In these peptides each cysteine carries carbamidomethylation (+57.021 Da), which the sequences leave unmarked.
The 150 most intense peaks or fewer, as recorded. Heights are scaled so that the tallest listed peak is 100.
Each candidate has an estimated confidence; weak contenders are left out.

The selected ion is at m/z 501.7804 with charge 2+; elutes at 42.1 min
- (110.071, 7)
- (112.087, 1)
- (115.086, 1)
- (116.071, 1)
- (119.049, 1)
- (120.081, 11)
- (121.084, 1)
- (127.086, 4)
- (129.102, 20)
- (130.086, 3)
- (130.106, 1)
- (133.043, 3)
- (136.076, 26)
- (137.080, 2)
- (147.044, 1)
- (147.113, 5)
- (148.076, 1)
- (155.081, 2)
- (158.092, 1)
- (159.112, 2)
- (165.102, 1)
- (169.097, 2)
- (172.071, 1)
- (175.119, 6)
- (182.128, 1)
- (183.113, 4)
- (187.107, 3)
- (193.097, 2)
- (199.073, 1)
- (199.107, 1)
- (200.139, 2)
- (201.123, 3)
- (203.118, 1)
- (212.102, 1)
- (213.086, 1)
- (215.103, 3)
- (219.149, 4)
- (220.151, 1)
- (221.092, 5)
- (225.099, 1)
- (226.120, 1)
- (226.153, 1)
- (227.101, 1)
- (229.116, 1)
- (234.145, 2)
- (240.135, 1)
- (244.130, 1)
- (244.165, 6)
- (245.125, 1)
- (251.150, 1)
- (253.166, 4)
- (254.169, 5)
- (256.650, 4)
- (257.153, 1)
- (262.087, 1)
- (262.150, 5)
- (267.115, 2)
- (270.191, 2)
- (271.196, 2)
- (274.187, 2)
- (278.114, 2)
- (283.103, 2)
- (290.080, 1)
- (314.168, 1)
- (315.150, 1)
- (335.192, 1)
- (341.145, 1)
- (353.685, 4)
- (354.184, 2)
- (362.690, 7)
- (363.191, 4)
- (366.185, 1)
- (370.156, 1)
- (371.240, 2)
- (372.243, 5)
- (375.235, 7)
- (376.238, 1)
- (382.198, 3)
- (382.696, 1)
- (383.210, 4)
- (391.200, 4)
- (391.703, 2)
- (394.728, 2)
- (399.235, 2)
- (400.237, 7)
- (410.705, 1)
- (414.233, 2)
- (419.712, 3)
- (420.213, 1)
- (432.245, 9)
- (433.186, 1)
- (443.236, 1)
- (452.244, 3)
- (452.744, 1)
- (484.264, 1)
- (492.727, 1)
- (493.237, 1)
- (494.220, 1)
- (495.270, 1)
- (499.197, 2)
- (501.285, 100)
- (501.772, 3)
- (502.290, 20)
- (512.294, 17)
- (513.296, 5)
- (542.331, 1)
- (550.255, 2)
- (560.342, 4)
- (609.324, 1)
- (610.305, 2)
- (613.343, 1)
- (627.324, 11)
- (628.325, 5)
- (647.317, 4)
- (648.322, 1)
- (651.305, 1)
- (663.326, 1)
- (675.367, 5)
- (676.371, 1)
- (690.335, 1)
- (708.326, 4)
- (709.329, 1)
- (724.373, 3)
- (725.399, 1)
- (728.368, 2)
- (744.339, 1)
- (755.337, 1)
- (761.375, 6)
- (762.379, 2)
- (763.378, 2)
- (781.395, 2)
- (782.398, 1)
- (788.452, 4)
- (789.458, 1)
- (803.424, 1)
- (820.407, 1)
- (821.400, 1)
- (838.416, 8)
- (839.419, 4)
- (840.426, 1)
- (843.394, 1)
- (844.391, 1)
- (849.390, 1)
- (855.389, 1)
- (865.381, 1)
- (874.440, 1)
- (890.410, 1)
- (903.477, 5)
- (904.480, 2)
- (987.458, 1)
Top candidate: VDLDKPTSK - 90%
Precursor mass error: +6.9 ppm | Explained intensity: 15% | Backbone bonds with an ion: 8 of 8 | Order taken from the database: none
Ions assigned: 129.10 y1-H2O, 130.09 y1-NH3, 130.11 y1-H2O isotope, 147.11 y1, 187.11 a2, 215.10 b2, 234.15 y2, 335.19 y3, 394.73 y7++, 414.23 y4-H2O, 432.25 y4, 443.24 y8-H2O++, 452.24 y8++, 452.74 y8++ isotope, 542.33 y5-H2O, 560.34 y5, 675.37 y6, 676.37 y6 isotope, 788.45 y7, 789.46 y7 isotope, 903.48 y8, 904.48 y8 isotope

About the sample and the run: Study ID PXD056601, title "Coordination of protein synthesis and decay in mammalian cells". Sampled organism(s): Mus musculus. Cleaved with trypsin. Fragmentation was carried out by HCD, with Orbitrap Exploris 480 as the instrument.